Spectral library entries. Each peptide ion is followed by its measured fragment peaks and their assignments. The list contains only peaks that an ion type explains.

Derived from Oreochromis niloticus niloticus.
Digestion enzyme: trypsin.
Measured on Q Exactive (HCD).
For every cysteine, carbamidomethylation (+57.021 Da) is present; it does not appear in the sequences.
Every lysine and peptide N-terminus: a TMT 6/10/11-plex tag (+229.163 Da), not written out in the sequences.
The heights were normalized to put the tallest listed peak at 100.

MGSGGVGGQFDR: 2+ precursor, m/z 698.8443
101.071	5	immonium Q
112.087	8	immonium R-NH3
120.081	15	immonium F
158.092	10	y1-NH3
175.119	71	y1
230.170	100	intact tag
243.109	5	internal GGQ
273.119	8	y2-NH3
333.216	9	a1
361.211	14	b1
418.232	6	b2
420.187	4	y3-NH3
505.263	4	b3
619.306	13	b5
679.317	4	y6
718.373	10	b6
775.396	5	b7
832.419	6	b8
960.474	7	b9
979.457	4	y10
1036.479	14	y11
1222.565	10	b11
Match confidence: 99%

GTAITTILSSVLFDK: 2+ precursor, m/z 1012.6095
120.081	30	immonium F
201.123	5	internal LS
230.170	100	intact tag
287.192	6	b1
360.244	7	a2
376.275	95	y1
388.239	19	b2
431.280	10	a3
459.276	39	b3
491.303	17	y2
544.367	10	a4
572.360	27	b4
638.371	18	y3
673.408	13	b5
751.453	15	y4
756.446	8	b6-H2O
774.456	22	b6
850.524	6	y5
887.538	16	b7
937.556	8	y6
1000.624	15	b8
1003.597	8	precursor-H2O++
1024.584	14	y7
1087.659	8	b9
1137.674	16	y8
1156.673	7	b10-H2O
1250.749	6	y9
1255.739	6	b11-H2O
1351.793	5	y10
1386.837	5	b12
1452.852	10	y11
Match confidence: 99%